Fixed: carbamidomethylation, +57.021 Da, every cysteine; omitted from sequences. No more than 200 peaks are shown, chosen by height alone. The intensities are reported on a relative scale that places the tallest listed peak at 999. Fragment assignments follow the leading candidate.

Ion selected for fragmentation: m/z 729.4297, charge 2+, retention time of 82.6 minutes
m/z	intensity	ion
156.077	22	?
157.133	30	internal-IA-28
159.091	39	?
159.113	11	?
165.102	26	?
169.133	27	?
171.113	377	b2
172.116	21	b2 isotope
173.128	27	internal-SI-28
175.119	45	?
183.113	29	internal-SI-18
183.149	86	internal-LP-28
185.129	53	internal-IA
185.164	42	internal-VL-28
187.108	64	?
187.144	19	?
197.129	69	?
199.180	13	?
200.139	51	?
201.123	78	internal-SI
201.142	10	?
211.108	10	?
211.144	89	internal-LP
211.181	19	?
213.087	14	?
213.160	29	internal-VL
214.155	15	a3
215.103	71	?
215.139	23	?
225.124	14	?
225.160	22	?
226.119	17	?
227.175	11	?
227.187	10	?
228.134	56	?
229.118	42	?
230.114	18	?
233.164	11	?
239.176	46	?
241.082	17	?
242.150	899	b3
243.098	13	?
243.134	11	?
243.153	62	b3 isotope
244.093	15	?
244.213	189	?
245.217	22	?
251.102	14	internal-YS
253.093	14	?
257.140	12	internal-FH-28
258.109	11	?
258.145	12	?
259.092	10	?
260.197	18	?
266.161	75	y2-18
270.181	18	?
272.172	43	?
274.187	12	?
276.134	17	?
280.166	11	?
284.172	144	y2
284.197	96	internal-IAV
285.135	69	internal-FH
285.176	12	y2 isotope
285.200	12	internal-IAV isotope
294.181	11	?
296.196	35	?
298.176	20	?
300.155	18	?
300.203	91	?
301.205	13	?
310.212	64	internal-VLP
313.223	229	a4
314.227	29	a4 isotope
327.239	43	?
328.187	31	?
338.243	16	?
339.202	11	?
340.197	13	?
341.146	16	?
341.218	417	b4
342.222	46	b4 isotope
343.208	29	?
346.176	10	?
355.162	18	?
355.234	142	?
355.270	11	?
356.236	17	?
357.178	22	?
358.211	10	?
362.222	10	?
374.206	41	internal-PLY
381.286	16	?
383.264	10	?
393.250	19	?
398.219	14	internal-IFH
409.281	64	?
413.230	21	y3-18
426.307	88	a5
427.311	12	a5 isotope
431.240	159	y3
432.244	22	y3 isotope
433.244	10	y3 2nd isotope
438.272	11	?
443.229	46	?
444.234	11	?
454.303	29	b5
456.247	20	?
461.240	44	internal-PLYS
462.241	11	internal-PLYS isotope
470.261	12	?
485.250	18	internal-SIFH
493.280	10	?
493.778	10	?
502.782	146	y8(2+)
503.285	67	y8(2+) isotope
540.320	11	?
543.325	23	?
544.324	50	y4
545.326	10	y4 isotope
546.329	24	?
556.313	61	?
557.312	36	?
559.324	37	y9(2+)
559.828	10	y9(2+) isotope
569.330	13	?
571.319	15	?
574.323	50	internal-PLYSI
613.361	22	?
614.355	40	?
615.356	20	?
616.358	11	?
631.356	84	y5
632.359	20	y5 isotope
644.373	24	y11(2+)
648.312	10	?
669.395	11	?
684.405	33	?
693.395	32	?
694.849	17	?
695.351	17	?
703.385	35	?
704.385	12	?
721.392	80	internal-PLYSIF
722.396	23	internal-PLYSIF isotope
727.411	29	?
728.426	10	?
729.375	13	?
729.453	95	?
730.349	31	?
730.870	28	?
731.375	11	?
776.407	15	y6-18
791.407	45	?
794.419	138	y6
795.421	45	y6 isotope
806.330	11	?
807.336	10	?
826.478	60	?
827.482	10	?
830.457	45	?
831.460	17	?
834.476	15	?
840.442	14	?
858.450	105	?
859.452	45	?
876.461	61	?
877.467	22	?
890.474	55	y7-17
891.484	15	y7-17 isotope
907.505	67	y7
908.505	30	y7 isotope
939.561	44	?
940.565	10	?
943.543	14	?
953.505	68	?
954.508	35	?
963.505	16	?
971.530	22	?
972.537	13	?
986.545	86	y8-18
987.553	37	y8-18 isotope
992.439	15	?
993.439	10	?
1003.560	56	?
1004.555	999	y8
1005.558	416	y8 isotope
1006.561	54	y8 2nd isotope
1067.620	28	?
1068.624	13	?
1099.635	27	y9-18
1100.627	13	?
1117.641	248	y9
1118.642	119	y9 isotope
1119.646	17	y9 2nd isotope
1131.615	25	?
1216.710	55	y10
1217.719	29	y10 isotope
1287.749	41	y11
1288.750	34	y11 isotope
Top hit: GIAVLPLYSIFHK
Confidence: near certain, 99%
Mods: none
Chemical formula: C72H112N16O16
Mass error: +0.4 ppm
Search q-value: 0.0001
Protein match: Uncharacterized protein (EHI_069560, C4LWP4)
Species: Entamoeba histolytica
Probable second peptide in the scan: DVLQLVM[Oxidation]TSLAPR [z=2] - y1 175.119, b2 215.103, y2 272.172, b3 328.187, y3 343.208, b4 456.247, y5 543.325, b5 569.330, y7 791.407, y9 1003.560, y10 1131.615

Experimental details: Sample source (organism): Entamoeba histolytica HM-1:IMSS. Recorded for this sample: strain: HM-1:IMSS; material: trophozoites; genotype: empty vector (pEhEx-HA mock); treatment: DSP crosslinking; medium: BIS medium; extract: anti-HA co-immunoprecipitation eluate. Proteolysis: trypsin. MS used: Orbitrap Fusion Lumos.